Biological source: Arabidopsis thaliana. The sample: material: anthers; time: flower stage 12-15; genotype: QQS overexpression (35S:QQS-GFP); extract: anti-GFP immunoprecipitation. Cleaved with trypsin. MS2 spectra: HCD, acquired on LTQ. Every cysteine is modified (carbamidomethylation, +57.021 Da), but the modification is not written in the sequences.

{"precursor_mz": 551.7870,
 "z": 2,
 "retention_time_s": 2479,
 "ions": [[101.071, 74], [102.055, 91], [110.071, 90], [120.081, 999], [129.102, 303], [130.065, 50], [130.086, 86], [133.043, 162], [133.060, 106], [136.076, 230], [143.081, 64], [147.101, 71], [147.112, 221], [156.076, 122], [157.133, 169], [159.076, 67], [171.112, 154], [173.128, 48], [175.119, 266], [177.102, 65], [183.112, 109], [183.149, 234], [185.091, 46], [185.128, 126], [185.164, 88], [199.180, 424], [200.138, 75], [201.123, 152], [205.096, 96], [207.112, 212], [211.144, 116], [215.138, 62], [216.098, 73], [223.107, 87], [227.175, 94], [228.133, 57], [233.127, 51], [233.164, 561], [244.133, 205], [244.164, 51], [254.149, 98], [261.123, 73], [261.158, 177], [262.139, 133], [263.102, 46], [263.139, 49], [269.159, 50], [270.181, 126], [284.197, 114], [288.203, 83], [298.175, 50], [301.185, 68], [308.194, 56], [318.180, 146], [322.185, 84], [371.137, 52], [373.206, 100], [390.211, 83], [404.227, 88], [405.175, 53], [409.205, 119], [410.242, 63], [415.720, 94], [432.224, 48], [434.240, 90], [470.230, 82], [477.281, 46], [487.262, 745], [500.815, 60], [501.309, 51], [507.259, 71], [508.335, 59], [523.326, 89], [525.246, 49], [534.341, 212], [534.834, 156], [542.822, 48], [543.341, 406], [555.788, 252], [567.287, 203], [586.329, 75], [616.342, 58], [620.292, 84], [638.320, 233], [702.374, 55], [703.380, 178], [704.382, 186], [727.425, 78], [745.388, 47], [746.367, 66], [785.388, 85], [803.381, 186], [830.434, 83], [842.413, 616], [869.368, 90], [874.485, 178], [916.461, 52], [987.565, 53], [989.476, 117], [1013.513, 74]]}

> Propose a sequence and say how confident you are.
LFGFAYGTAR [99%]

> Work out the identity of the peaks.
175.12  y1
404.23  y4
567.29  y5
638.32  y6
785.39  y7
842.41  y8
989.48  y9
261.16  b2
318.18  b3
233.16  a2
120.08  Imm-F
136.08  Imm-Y